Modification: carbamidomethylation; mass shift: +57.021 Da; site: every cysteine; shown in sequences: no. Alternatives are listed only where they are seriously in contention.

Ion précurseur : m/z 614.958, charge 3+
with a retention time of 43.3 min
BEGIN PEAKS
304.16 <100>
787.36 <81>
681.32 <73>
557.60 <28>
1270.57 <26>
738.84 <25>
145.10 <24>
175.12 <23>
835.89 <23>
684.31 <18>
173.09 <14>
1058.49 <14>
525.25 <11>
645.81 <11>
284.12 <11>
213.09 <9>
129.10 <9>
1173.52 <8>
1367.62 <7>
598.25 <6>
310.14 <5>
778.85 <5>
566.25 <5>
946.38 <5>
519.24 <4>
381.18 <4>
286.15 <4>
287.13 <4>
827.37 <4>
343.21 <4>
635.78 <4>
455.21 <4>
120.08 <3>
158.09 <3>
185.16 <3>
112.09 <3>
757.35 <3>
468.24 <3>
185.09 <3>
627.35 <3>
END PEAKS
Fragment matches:
* 304.16 = y2
* 787.36 = y13 2+
* 681.32 = y11 2+
* 557.60 = y14 3+
* 738.84 = y12 2+
* 145.10 = a2
* 175.12 = y1
* 835.89 = y14 2+
* 173.09 = b2
* 525.25 = y13 3+
* 645.81 = y10 2+
* 284.12 = int. PDA
* 213.09 = int. PD
* 310.14 = int. PPD
* 778.85 = y13-NH3 2+
* 566.25 = y4
* 381.18 = int. APPD
* 286.15 = y2-H2O
* 287.13 = y2-NH3
* 827.37 = y14-NH3 2+
* 120.08 = immonium F
* 158.09 = y1-NH3
* 112.09 = immonium R-NH3
* 185.09 = int. PD-CO
Peptide: TAPPDAPNREEVFDER
Confidence in the match: 99%
Elemental formula: C78H119N23O29
Calculated monoisotopic mass: 1841.8544 Da
Intensity explained: 80%
Protein's organism: Homo sapiens
Precursor neutral mass: 1841.852 Da
Order taken from the database: T1-A2, P7-V12, F13-D14

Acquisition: Species: Homo sapiens. Conditions of this sample: clinical group: histologically normal; time: adult; material: gallbladder; extract: basic reversed-phase peptide fractionation; method: basic reversed-phase fractionation, LTQ Orbitrap Elite; fraction: 14. MS/MS fragmentation: HCD.